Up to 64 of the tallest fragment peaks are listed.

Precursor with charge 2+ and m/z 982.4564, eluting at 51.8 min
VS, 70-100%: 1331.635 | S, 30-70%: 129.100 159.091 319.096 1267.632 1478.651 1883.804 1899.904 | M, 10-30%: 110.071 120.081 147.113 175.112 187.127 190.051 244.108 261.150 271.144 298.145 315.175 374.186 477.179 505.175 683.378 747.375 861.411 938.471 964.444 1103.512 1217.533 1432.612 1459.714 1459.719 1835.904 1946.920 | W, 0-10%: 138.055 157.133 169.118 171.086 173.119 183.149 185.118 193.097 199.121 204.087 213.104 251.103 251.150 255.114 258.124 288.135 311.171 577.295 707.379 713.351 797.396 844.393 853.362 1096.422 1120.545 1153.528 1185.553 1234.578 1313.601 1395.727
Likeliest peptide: (ac)-M(ox)EWKPMEINPEM(ox)LNK
How sure: 0.99
Next best: none
Mods: acetylation on the N-terminus, oxidation on M1 and oxidation on M12
Calculated monoisotopic mass: 1962.8889 Da
Precursor error: +4.7 ppm
Bonds covered: 8 of 14
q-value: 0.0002
Measured neutral mass: 1962.898 Da
Fragment annotation:
y1 147.113
immonium W 159.091
b1 190.051
b2 319.096
a3 477.179
b3 505.175
y6 747.375
y7-NH3 844.393
y7 861.411
b9-CH4SO 1153.528
b9 1217.533
y10 1234.578
y11-CH4SO 1267.632
y11 1331.635
y12-CH4SO 1395.727
y12 1459.719

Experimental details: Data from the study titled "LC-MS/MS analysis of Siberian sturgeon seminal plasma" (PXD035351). The sample under study is from Acipenser baerii. Sample details: material: seminal plasma; treatment: LH-RH injection. Enzymatic digestion was performed using trypsin. Instrument | Orbitrap Exploris 480.